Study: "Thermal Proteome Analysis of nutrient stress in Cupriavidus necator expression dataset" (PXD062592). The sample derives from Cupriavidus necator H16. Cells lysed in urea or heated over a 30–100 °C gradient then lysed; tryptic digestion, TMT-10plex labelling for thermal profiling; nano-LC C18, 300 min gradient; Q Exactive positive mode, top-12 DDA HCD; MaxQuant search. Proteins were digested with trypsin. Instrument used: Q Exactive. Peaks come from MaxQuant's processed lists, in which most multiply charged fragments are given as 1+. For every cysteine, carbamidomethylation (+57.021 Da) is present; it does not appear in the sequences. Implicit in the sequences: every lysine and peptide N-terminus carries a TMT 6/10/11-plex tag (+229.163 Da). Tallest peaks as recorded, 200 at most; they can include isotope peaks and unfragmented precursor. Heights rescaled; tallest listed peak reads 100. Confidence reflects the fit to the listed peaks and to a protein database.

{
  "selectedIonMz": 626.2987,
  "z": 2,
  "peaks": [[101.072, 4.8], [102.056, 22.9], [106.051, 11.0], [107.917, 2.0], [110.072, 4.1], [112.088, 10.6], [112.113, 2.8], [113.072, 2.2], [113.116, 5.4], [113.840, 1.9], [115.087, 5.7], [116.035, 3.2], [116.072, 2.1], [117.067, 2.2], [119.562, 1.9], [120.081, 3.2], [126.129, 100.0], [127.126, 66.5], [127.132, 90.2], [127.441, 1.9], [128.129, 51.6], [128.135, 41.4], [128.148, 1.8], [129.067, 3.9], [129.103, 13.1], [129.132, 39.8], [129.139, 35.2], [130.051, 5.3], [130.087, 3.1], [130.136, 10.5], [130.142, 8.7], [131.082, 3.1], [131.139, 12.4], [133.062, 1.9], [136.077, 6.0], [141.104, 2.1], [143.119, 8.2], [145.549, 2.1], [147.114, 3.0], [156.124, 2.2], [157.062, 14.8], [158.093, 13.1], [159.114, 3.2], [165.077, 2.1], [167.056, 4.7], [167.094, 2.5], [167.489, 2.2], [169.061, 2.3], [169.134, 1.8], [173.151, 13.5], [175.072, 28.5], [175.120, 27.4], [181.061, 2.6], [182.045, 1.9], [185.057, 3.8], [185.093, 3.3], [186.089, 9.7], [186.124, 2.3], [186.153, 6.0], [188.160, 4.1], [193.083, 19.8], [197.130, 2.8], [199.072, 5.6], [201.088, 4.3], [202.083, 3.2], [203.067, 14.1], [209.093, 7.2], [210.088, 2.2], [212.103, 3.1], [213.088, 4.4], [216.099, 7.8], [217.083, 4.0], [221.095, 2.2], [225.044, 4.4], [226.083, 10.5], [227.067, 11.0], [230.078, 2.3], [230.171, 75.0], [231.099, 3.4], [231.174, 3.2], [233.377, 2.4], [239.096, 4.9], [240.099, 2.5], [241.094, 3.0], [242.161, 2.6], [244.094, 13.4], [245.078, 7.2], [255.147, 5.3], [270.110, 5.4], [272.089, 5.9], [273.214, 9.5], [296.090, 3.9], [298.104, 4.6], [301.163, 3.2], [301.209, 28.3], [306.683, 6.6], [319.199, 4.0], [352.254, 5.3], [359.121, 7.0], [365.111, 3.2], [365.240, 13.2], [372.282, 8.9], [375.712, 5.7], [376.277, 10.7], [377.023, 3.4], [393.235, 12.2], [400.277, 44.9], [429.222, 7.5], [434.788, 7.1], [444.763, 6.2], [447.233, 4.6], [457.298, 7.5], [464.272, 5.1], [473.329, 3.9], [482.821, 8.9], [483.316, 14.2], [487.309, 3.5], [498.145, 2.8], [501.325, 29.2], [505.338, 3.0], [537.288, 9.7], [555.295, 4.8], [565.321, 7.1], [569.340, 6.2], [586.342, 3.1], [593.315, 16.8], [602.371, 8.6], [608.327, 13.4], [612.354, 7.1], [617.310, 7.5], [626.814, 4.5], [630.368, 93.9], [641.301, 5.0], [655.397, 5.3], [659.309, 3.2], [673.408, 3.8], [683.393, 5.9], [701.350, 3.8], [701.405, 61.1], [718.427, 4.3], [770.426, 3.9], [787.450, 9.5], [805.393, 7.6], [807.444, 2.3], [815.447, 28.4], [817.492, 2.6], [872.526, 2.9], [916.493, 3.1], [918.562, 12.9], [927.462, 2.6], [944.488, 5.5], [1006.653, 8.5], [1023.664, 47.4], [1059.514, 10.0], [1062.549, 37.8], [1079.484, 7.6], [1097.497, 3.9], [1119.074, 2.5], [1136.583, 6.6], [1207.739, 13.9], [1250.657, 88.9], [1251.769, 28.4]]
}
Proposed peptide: AVTEANEDSS
Conf.: high
Alternatives: -
Backbone bonds with an ion: 9 of 9 | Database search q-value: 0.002 | Protein: Translation initiation factor IF-2 (infB, Q0K9B9) | Organism: Cupriavidus necator | Measured neutral mass: 1250.583 Da | Termini: one end was not made by the enzyme
Peak identities: 102.056 (imm(E)); 106.051 (y1); 126.129 (tag reporter); 127.126 (tag reporter); 127.132 (tag reporter); 128.129 (tag reporter); 128.135 (tag reporter); 129.132 (tag reporter); 129.139 (tag reporter); 130.136 (tag reporter); 130.142 (tag reporter); 131.139 (tag reporter); 175.072 (y2-18); 193.083 (y2); 230.171 (whole tag); 231.174 (whole tag 13C); 273.214 (a1); 301.209 (b1); 359.121 (int. NED); 372.282 (a2); 400.277 (b2); 473.329 (a3); 483.316 (b3-18); 501.325 (b3); 602.371 (a4); 612.354 (b4-18); 630.368 (b4); 673.408 (a5); 683.393 (b5-18); 701.405 (b5); 787.450 (a6); 815.447 (b6); 916.493 (a7); 927.462 (b7-17); 944.488 (b7); 1059.514 (b8)